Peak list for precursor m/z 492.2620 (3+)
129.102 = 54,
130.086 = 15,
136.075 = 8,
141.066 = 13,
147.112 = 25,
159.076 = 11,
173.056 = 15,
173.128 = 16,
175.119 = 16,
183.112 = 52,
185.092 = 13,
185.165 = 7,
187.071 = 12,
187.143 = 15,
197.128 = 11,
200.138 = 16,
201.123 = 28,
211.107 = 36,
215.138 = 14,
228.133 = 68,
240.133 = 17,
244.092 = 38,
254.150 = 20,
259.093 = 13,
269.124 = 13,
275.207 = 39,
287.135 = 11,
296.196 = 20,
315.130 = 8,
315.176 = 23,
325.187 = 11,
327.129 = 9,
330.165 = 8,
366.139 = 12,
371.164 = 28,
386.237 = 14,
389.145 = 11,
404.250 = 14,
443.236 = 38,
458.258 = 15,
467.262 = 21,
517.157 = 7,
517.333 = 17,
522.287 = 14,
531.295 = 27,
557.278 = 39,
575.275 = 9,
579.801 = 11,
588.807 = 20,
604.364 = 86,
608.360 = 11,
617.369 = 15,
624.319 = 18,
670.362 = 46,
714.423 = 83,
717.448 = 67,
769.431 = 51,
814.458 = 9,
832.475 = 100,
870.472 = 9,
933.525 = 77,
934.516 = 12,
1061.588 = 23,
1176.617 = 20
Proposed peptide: LNADGATN[+0.9840]LSLEKK (firm)
Mods: deamidation on N8; Monoisotopic mass: 1473.7675 Da; Precursor error: -2.2 ppm; Cleavages seen: 11 of 13; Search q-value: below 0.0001; Protein: Transaldolase (SMACR_05032, A0A8S9A325); Protein positions: 264-277; Taxon: Sordaria macrospora
Fragment annotation: 129.102 = y(1)-H2O, 130.086 = y(1)-NH3, 147.112 = y(1), 159.076 = internal AD-CO, 173.056 = internal DG, 173.128 = internal LS-CO, 183.112 = internal LS-H2O, 187.071 = internal AD, 200.138 = a(2), 201.123 = internal LS, 211.107 = b(2)-NH3, 228.133 = b(2), 244.092 = internal ADG, 275.207 = y(2), 315.130 = internal ADGA, 330.165 = internal TN[+0.9840]L, 386.237 = y(3)-H2O, 404.250 = y(3), 458.258 = y(8)-H2O++, 467.262 = y(8)++, 517.333 = y(4), 522.287 = y(10)-H2O++, 531.295 = y(10)++, 579.801 = y(11)-H2O++, 588.807 = y(11)++, 604.364 = y(5), 717.448 = y(6), 814.458 = y(7)-H2O, 832.475 = y(7), 933.525 = y(8), 1061.588 = y(10), 1176.617 = y(11)

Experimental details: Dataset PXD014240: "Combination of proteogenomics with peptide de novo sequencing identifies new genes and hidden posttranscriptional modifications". The biological source of the sample is Sordaria macrospora. Sample details: strain: R19027 (wild type); genotype: wild type; genome: PRJNA391581; material: mycelium; time: 7 days; medium: BMM liquid medium; method: trypsin digestion, pH 8. Protease for the digest: trypsin.